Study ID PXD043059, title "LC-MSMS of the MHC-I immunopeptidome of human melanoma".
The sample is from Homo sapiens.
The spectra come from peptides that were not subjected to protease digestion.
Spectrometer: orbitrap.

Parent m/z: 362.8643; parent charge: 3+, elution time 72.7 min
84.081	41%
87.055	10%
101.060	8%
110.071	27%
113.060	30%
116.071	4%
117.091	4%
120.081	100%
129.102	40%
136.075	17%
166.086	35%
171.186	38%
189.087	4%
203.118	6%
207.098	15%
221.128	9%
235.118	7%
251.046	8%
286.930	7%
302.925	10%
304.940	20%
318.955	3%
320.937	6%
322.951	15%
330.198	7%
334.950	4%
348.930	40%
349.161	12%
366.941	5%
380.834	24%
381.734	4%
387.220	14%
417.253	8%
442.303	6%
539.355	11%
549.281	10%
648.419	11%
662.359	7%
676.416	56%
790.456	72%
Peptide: KLSLPHNMF
Assignment confidence: confident
Precursor mass error: +1.7 ppm; Share of listed intensity explained: 54%; Species: Homo sapiens; Order taken from the database: K1-L4
Ions assigned:
Imm-K-NH3	84.08
Imm-N	87.06
Imm-H	110.07
Imm-F	120.08
y1	166.09
internal-PH	235.12
b6-NH3++	330.20
internal-PHN	349.16
b7-NH3++	387.22
b4	442.30
b5	539.36
a6	648.42
b6	676.42
b7	790.46